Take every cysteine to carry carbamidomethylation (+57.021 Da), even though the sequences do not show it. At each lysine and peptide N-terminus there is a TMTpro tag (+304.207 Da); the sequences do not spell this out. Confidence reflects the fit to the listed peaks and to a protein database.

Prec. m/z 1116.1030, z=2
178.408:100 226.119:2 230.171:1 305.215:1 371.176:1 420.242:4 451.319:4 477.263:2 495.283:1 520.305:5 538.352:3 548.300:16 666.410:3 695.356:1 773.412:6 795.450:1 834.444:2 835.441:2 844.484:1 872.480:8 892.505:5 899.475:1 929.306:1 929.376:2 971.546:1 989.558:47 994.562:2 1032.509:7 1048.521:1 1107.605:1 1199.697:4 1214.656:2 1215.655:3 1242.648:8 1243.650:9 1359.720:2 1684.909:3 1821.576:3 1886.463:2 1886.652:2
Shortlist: {"DGAPQVCPIPPEQSK": "99%"}
Calculated mass: 2230.1913 Da | Error: +0.1 ppm | Explained intensity: 53% | From protein: Serine/threonine-protein kinase MRCK beta (CDC42BPB, Q9Y5S2) | Position in protein: 1069-1083 | Precursor neutral mass: 2230.191 Da | Order taken from the database: P4-Q5, P8-I9
Labelled peaks: internal PQ at 226.119; cleaved tag at 305.215; internal CPI at 371.176; b1 at 420.242; y1 at 451.319; b2 at 477.263; a3 at 520.305; y2 at 538.352; b3 at 548.300; y3 at 666.410; internal PQVCPI at 695.356; b5 at 773.412; y4 at 795.450; a6 at 844.484; b6 at 872.480; y5 at 892.505; y6-H2O at 971.546; y6 at 989.558; b7 at 1032.509; y8 at 1199.697; a9 at 1214.656; b9 at 1242.648; b9 iso1 at 1243.650; y9 at 1359.720

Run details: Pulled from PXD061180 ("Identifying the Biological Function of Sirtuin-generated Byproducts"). Organism of origin: Homo sapiens. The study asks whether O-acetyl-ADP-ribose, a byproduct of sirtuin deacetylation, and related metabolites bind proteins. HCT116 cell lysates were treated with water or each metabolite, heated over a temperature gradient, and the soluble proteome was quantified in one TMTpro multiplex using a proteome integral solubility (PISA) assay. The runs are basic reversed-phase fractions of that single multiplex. Experimental condition: strain: HCT116; material: cell lysate; extract: soluble fraction after 48-58 °C heat gradient; multiplexed treatments: water control, O-acetyl-ADP-ribose, ADP-ribose, nicotinamide, NAD, AMP (1 mM each). The protease here was trypsin. Spectra from Orbitrap Fusion Lumos, fragmentation method HCD.